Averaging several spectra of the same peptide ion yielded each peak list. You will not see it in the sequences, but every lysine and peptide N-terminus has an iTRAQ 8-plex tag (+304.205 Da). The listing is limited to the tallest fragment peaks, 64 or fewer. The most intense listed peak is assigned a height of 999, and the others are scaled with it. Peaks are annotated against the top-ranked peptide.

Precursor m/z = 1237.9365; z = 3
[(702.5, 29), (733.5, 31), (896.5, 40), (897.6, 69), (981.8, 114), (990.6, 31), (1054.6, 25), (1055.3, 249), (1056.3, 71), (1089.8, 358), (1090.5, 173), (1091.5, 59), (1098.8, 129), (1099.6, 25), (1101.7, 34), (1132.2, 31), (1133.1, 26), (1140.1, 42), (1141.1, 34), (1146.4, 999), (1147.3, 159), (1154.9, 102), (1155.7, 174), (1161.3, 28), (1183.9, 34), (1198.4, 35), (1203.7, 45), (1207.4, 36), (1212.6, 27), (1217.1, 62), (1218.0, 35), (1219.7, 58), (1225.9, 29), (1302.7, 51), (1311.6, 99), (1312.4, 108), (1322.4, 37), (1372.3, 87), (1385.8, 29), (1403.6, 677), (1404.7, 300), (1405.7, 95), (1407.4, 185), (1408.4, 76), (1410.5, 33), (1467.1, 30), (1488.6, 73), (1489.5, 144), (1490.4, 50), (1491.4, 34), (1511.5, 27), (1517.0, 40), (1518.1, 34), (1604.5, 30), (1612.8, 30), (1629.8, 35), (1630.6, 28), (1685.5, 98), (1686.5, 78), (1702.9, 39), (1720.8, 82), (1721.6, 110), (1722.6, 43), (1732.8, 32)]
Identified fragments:
y11	1219.7
y13 +PS	1403.6
y16 +ESL	1732.8
b11++	897.6
b13++ +SV	990.6
b14++ +E	1055.3
b15++ +S	1098.8
b16++ +L	1154.9
b19++ +PSE	1311.6
b26++	1685.5
b27++ +A	1720.8
b15-H2O++	1089.8
b16-H2O++	1146.4
y13 isotope	1404.7
Likeliest peptide: FHPLFQFFYFDSVESLPSEPVDSSDFAPR (0.90)
Theoretical neutral mass: 3710.7876 Da | Explained intensity: 53% | Bond coverage: 9 of 28 | Protein: Ubiquitin-activating enzyme E1 1 (UBA1, P93028) | Location: 443-471 | Protein's organism: Arabidopsis thaliana | Residues whose order the peaks leave open: F1-D11, S12-V13, P17-S18, P20-F26, P28-R29

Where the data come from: Sample: Arabidopsis thaliana. Fragmentation: CID. The fragment scans are low resolution (about ±0.5 m/z).